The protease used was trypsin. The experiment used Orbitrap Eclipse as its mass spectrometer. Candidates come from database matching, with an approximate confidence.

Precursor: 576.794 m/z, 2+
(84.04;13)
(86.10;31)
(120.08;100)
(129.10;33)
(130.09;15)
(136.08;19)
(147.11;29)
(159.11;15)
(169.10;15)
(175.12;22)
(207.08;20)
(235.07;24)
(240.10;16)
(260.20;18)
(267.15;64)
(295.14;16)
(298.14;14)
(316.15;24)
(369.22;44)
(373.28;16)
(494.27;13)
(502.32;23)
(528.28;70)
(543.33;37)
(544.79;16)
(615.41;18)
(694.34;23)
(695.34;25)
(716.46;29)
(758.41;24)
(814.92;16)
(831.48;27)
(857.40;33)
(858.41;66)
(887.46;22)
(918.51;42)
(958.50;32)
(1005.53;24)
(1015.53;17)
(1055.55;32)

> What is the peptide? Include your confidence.
M[Oxidation]SSDTLELLK
How sure: confident

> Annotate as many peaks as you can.
918.51 (y(8)+); 129.10 (y(1)-H2O+); 86.10 (L/I immonium); 716.46 (y(6)+); 147.11 (y(1)+); 831.48 (y(7)+); 235.07 (b(2)+); 502.32 (y(4)+); 207.08 (a(2)+); 260.20 (y(2)+); 615.41 (y(5)+); 544.79 (parent-CH4SO++); 373.28 (y(3)+); 130.09 (y(1)-NH3+); 84.04 (E-H2O immonium); 494.27 (y(9)-H2O++)

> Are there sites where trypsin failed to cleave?
Zero missed sites.

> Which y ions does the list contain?
y1, y2, y3, y4, y5, y6, y7 and y8.

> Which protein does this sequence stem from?
ATP phosphoribosyltransferase (KIW84_015875, A0A9D5H1A3, Pisum sativum), residues 141 to 150.

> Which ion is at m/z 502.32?
For m/z 502.32, the assignment is y(4)+: the last 4 residues (ELLK), charge 1+.